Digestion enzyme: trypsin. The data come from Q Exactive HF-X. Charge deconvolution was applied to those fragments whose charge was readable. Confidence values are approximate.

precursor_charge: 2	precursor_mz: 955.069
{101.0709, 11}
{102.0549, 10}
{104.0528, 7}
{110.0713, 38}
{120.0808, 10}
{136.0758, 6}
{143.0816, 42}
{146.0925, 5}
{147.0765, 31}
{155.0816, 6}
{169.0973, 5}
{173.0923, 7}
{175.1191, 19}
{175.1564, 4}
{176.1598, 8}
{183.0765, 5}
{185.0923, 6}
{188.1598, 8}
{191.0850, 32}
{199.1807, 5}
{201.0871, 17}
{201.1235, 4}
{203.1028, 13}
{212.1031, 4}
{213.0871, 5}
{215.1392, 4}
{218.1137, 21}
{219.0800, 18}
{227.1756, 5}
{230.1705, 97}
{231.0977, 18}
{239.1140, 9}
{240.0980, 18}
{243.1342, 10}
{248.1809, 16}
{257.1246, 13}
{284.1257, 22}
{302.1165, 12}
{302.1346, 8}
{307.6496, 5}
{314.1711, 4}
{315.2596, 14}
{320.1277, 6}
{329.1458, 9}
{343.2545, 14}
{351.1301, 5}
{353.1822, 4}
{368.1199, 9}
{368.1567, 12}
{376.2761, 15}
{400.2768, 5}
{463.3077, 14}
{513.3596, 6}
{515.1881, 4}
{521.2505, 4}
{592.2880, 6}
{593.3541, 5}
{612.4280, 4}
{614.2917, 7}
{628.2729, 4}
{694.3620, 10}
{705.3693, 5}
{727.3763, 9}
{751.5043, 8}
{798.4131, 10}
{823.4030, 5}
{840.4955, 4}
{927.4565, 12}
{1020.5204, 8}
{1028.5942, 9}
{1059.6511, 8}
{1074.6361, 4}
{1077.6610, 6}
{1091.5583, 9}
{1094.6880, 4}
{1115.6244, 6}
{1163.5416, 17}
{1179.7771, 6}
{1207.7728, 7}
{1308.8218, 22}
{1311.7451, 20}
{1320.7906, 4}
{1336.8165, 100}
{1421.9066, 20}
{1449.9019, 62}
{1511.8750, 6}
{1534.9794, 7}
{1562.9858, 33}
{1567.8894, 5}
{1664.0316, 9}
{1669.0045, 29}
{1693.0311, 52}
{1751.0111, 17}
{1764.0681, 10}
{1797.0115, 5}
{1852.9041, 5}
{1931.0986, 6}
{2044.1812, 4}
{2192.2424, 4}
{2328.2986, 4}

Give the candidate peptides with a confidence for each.
[TMT6plex]-IGLVRPGTALELLEAQ [99%]

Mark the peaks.
147.08 [y1]; 218.11 [y2]; 343.25 [b1]; 400.28 [b2]; 513.36 [b3]; 612.43 [b4]; 1094.69 [b9]; 1207.77 [b10]; 1336.82 [b11]; 1449.90 [b12]; 1562.99 [b13]; 201.09 [y2-NH3]; 329.15 [y3-H2O]; 751.50 [b5-NH3]; 1077.66 [b9-NH3]; 315.26 [a1]; 1179.78 [a10]; 1308.82 [a11]; 1421.91 [a12]; 1534.98 [a13]; 314.17 [internal-ALE]; 101.07 [imm. Q]; 102.05 [imm. E]; 230.17 [cleaved tag]